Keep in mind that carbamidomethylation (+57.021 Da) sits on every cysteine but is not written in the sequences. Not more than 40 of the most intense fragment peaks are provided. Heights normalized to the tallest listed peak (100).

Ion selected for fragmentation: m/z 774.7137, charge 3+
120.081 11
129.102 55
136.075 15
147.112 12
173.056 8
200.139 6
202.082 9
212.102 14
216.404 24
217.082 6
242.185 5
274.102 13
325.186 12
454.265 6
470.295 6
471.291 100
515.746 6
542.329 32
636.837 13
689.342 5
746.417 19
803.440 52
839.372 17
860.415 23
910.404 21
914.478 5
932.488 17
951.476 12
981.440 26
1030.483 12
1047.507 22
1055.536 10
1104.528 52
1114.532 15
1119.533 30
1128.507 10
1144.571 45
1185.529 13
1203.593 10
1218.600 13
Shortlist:
- KIIDGM(ox)GESTAVGDEGGFAPNLK: 99%
PTMs: oxidation on M6 | Elemental formula: C99H160N26O36S | Calculated mass: 2321.1209 Da | Cleavages seen: 12 of 22 | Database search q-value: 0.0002
Fragment assignments:
120.081 → F immonium
129.102 → y1-H2O
147.112 → y1
173.056 → internal-DG
212.102 → internal-PN
217.082 → internal-ES
242.185 → b2
274.102 → internal-GES
325.186 → internal-PNL
454.265 → y4-NH3
470.295 → b4
471.291 → y4
515.746 → b10-H2O(2+)
542.329 → y5
746.417 → y7
803.440 → y8
860.415 → b8
914.478 → y9-H2O
932.488 → y9
1030.483 → b10-H2O
1047.507 → y10
1055.536 → b11-CH4SO
1104.528 → y11
1119.533 → b11
1203.593 → y12
1218.600 → b12

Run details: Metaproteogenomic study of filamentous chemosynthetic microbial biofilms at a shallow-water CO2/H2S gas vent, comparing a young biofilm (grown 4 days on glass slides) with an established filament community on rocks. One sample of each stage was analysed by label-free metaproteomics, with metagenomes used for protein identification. The sample: organism: microbial mat metagenome (Epsilon- and Gammaproteobacteria); material: filamentous microbial biofilm; setting: shallow-water marine gas vent, about 3 m depth; extract: total protein, Laemmli buffer and urea, in-gel trypsin digest; method: label-free nanoLC-MS/MS, C18, Q Exactive HF, data-dependent acquisition. The digestion used trypsin.